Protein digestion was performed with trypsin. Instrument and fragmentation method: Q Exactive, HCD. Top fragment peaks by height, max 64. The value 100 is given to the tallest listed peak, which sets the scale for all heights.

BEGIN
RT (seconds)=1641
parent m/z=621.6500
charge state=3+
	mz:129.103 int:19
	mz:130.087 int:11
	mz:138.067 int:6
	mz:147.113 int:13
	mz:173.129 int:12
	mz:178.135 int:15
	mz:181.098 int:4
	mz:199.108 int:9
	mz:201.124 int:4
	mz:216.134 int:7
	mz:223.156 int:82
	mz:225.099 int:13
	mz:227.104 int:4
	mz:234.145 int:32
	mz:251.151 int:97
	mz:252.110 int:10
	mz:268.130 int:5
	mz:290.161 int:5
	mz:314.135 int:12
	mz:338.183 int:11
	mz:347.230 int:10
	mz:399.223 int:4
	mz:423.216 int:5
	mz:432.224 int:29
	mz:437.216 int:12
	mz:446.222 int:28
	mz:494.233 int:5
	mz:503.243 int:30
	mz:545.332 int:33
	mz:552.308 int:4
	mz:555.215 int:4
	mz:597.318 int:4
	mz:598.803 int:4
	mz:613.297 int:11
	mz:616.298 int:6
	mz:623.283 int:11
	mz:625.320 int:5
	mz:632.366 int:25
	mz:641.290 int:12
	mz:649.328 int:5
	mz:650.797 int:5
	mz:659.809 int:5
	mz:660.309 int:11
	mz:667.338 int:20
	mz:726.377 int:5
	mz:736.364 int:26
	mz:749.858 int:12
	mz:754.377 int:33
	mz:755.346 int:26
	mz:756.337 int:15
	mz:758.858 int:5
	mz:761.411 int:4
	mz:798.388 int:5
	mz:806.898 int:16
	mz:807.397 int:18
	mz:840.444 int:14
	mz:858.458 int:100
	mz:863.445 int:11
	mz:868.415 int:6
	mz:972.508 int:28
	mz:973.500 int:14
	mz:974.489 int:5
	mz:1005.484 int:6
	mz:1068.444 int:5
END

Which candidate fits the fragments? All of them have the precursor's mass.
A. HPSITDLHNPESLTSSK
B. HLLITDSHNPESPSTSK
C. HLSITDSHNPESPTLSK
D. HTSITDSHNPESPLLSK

The answer is C, HLSITDSHNPESPTLSK.

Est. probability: 0.99
Peak annotations:
ion	m/z
y1-H2O	129.10
y1-NH3	130.09
y1	147.11
internal-LS-CO	173.13
internal-PT-H2O	181.10
internal-PT	199.11
internal-LS	201.12
y2-H2O	216.13
a2	223.16
internal-SH	225.10
internal-PE	227.10
y2	234.15
b2	251.15
internal-HN	252.11
internal-PES	314.14
b3	338.18
y3	347.23
internal-SPTL	399.22
b8-H2O^2+	437.22
b8^2+	446.22
b9-H2O^2+	494.23
b9^2+	503.24
y5	545.33
b5	552.31
y11^2+	598.80
b11^2+	616.30
internal-PESPTL	625.32
y6	632.37
b6-H2O	649.33
b12-H2O^2+	650.80
b12^2+	659.81
b6	667.34
a7	726.38
b7-H2O	736.36
b14-H2O^2+	749.86
b7	754.38
b14^2+	758.86
y7	761.41
y15-NH3^2+	798.39
y15^2+	806.90
y15^2+ isotope	807.40
y8-H2O	840.44
y8	858.46
y16^2+	863.45
y9	972.51
b9	1005.48